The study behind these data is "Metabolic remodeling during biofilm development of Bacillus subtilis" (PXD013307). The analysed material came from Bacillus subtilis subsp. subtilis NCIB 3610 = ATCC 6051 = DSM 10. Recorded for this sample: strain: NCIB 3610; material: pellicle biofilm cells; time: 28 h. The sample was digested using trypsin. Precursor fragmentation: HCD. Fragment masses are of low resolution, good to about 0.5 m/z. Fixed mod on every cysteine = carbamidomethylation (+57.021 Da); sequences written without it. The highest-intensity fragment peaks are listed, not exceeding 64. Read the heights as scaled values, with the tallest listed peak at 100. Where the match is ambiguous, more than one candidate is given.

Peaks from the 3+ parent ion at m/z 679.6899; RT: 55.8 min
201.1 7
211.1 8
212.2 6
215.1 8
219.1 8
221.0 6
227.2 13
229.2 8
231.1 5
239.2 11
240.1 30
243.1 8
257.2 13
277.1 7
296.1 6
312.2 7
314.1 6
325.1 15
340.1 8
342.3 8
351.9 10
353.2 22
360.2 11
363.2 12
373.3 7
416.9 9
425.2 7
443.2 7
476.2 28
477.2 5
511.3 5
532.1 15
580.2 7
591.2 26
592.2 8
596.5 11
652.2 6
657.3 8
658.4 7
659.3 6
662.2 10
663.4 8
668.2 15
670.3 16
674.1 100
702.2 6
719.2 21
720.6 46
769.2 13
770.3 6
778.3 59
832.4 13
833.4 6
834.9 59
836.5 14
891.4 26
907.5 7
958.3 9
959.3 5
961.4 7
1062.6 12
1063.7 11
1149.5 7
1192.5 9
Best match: QQILDTFETEIKDISTR
Certainty: almost certain, 99%
Not ruled out: none in contention
Mods: none | Molecular formula: C88H145N23O32 | Monoisotopic mass: 2036.0426 Da | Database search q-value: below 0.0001 | Protein match: Acireductone dioxygenase (mtnD, O31669) | Location: 55-71 | Precursor neutral mass: 2036.048 Da
Peak labels: 363.2 -> y3, 476.2 -> y4, 591.2 -> y5, 296.1 -> y5^2+, 719.2 -> y6, 360.2 -> y6^2+, 832.4 -> y7, 416.9 -> y7^2+, 961.4 -> y8, 1062.6 -> y9, 532.1 -> y9^2+, 596.5 -> y10^2+, 670.3 -> y11^2+, 720.6 -> y12^2+, 778.3 -> y13^2+, 834.9 -> y14^2+, 891.4 -> y15^2+, 257.2 -> b2, 240.1 -> b2-NH3, 353.2 -> b3-NH3, 580.2 -> b5-H2O, 229.2 -> a2, 342.3 -> a3, 674.1 -> precursor-H2O^3+, 477.2 -> y4 isotope, 592.2 -> y5 isotope, 833.4 -> y7 isotope